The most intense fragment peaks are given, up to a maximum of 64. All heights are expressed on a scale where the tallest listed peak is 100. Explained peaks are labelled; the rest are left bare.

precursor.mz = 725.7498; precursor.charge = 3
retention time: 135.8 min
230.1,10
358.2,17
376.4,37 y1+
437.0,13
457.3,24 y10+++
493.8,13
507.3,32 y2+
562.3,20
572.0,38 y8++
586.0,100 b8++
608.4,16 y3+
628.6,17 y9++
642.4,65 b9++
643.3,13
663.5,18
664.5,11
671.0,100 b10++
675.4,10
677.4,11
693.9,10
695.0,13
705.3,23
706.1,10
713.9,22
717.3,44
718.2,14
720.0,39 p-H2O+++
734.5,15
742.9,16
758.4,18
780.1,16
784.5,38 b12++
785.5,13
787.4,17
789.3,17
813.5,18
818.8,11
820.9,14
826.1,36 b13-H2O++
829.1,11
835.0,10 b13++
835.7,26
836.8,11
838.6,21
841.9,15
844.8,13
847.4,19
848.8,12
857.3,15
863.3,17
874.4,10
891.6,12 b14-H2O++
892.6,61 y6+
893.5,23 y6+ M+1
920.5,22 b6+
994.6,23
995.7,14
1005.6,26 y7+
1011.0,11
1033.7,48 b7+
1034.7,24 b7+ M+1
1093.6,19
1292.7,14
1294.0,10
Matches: {"[+229.1629]-TFQNSLIHLGLNTMK[+229.1629]": 0.99}
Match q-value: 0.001 | Neutral mass: 2174.228 Da | Stretches of unproven order: T1-S5, L11-N12

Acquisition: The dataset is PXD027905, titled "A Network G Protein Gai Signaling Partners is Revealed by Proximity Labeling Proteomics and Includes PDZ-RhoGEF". Species sampled: Homo sapiens. Proteolysis was carried out with trypsin. Spectra from Orbitrap Fusion, fragmentation method CID. Fragment m/z values are accurate only to about 0.5.